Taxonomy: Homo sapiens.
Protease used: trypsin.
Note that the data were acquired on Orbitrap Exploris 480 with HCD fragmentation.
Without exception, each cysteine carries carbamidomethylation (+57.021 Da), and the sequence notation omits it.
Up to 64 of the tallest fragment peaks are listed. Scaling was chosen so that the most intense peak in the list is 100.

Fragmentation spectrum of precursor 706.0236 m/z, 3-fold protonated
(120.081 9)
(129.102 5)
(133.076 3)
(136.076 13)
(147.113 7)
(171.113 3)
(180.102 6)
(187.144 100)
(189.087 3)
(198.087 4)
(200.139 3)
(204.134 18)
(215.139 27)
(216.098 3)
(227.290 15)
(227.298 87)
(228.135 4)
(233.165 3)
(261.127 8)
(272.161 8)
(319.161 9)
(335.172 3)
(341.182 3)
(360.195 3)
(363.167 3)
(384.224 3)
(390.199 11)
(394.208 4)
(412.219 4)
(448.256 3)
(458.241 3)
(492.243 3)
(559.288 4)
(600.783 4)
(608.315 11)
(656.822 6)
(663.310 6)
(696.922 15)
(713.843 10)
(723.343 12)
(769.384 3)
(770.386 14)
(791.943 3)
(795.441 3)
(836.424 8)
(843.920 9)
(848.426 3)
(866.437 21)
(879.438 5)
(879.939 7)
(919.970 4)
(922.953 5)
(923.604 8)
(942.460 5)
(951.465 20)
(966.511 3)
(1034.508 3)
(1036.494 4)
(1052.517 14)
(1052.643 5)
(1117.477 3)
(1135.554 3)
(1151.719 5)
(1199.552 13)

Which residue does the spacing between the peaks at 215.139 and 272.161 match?
gap=57.022; residue=glycine (G); residue mass=57.021

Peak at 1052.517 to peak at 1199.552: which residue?
The two peaks differ by 147.035; this matches methionine (M) with oxidation, residue mass 147.035.

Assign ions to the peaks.
a2 = 187.144; b2 = 215.139; y8 = 866.437; y17^2 = 951.465; y2 = 204.134; y13^2 = 770.386; y9 = 1052.517; y10 = 1199.552; y4 = 390.199; y12^2 = 713.843; y14^2 = 843.920; y3 = 319.161; imm(F) = 120.081; b3 = 272.161; int. IM[+15.9949] = 261.127; y1 = 147.113; y15^2+i = 879.939; int. PHEIAN[+0.9840] = 663.310; y11^2 = 656.822; y17-H2O^2 = 942.460; y16^2 = 922.953; y1-H2O = 129.102; y15^2 = 879.438; b6-H2O = 559.288; int. GSA-H2O = 198.087; b5-H2O = 412.219; int. LN = 228.135; b4-H2O = 341.182; y10-CH4SO = 1135.554; y8-H2O = 848.426; int. LN-CO = 200.139; int. GSAF = 363.167; int. LG = 171.113; int. GSA = 216.098; y9-H2O = 1034.508; y7 = 769.384

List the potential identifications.
TLGSAFLNIM[+15.9949]WPHEIAN[+0.9840]GK (99%)

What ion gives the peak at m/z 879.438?
m/z 879.438 represents y15^2, namely the last 15 residues (AFLNIMWPHEIANGK), charge 2+.

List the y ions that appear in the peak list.
y1, y2, y3, y4, y7, y8, y9, y10, y11, y12, y13, y14, y15, y16 and y17.

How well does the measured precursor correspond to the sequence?
theoretical_mz=706.0226; error=+1.4 ppm.

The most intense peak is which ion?
You are looking at a2 at m/z 187.144, which corresponds to the first 2 residues (TL), charge 1+, minus CO.